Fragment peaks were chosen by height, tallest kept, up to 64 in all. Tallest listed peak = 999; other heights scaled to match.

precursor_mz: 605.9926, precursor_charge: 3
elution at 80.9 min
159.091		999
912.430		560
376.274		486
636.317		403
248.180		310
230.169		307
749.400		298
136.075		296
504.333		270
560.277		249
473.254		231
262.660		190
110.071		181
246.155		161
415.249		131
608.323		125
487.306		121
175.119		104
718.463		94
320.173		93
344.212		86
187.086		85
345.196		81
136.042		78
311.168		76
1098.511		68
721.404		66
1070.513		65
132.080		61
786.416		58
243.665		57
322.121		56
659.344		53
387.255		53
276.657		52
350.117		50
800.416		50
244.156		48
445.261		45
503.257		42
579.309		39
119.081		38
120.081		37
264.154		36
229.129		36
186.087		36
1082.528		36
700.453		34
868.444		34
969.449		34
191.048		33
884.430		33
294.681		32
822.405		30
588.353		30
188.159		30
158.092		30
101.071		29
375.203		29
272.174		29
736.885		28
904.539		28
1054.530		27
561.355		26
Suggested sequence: (+229.16)-DQYLM(+31.99)WLTQK(+229.16), highly likely, 90%
Molecular formula: C77[13C]8H132N16[15N]2O23S
Precursor error: -4.6 ppm
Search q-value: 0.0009
Protein match: Phosphatidylinositol 3-kinase regulatory subunit alpha (Pik3r1, P26450)
Position in protein: 578-587
Protein's organism: Mus musculus
Precursor neutral mass: 1814.956 Da
Peak identities: 376.274 y1; 504.333 y2; 718.463 y4; 904.539 y5; 345.196 b1; 473.254 b2; 636.317 b3; 749.400 b4; 912.430 b5; 1098.511 b6; 487.306 y2-NH3; 244.156 y2-NH3++; 588.353 y3-NH3; 294.681 y3-NH3++; 700.453 y4-H2O; 445.261 a2; 608.323 a3; 721.404 a4; 884.430 a5; 1070.513 a6; 322.121 int M(+31.99)W-CO; 350.117 int M(+31.99)W; 101.071 Imm-Q; 136.075 Imm-Y; 159.091 Imm-W; 230.169 cleaved tag

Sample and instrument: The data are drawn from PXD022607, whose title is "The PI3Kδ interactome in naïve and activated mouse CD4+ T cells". The origin of the sample is Mus musculus. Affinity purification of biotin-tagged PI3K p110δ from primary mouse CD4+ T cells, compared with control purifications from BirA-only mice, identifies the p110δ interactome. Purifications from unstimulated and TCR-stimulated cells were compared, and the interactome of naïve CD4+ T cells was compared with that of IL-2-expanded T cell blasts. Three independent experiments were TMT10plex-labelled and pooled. Streptavidin pull-down of p110δ-AviTag or control from lysates; in-gel trypsin digestion; TMT10plex labelling; high-pH reversed-phase fractionation; nLC-MS/MS on Q Exactive Plus with HCD. The sample: material: CD4+ T cell blasts; extract: streptavidin affinity purification; mixed: p110δ-AviTag vs control pull-down, unstimulated vs TCR-stimulated. Digestion enzyme: trypsin. Fragmentation was carried out by HCD, with Q Exactive Plus as the instrument.